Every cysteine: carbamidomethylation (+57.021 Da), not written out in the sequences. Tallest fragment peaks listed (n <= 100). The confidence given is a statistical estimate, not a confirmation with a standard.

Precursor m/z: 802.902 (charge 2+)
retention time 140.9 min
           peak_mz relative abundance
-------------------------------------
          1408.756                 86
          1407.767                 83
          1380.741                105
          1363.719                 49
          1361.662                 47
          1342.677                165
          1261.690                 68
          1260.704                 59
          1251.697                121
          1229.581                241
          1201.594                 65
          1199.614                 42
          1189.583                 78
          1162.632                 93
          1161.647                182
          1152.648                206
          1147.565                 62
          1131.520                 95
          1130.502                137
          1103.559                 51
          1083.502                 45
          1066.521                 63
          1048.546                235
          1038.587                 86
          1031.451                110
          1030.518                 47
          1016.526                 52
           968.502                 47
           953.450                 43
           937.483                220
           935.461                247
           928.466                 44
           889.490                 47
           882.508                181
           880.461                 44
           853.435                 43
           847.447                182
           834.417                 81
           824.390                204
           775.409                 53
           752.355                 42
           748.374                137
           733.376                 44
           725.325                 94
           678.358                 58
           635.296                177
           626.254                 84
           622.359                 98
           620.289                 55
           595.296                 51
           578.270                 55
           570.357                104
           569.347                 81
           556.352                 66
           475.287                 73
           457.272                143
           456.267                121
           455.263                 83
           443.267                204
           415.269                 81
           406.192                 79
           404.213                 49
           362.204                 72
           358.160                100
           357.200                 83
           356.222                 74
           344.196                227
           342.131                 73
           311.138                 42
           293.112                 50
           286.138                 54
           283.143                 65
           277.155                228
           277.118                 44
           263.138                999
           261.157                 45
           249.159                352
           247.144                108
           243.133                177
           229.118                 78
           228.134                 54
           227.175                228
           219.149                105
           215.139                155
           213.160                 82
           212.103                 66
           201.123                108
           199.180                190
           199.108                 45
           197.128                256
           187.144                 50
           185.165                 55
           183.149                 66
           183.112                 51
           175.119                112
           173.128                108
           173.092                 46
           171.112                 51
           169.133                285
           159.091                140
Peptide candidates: {"LYEPDFEHVVIPF": "high, 98%"}
Chemical formula: C79H109N15O21 | Theoretical neutral mass: 1603.7922 Da | Bond coverage: 6 of 12 | Species: Aquifex aeolicus | Peptide ends: one end was not made by the enzyme | Residues whose order the peaks leave open: L1-Y2, P4-H8, P12-F13
Peaks accounted for:
263.138	y2
475.287	y4
1199.614	y10
277.155	b2
406.192	b3
1031.451	b8
1130.502	b9
1229.581	b10
1342.677	b11
249.159	a2
1201.594	a10
342.131	int(EPD)
626.254	int(PDFEH)
725.325	int(PDFEHV)

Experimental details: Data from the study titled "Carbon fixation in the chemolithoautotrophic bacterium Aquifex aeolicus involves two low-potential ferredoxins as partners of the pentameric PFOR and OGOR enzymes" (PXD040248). Sample organism: Aquifex aeolicus. Conditions of this sample: strain: VF5; material: cells; medium: SME mineral medium with thiosulfate under H2/CO2; time: late exponential phase; extract: total protein extract (5% SDS), S-Trap digestion. Digestion of the proteins employed trypsin. Run on Q Exactive, fragmented with HCD.